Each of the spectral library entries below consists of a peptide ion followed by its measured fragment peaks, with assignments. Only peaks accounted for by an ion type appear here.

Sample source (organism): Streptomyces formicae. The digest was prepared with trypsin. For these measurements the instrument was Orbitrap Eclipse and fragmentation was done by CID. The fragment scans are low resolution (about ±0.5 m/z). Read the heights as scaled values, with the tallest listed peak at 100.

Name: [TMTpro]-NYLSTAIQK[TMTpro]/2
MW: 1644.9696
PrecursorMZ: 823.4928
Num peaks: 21
419.21 24 b1
451.31 73 y1
562.35 17 y2-NH3
579.39 73 y2
582.19 26 b2
692.43 51 y3
695.39 69 b3
763.45 41 y4
764.48 19 y4 isotope
782.34 39 b4
783.44 20 b4 isotope
814.92 63 p-H2O++
864.57 35 y5
883.49 22 b5
936.37 16 b6-H2O
951.56 66 y6
954.47 75 b6
1064.57 34 y7
1067.55 100 b7
1195.60 56 b8
1227.62 34 y8
Match probability: 0.99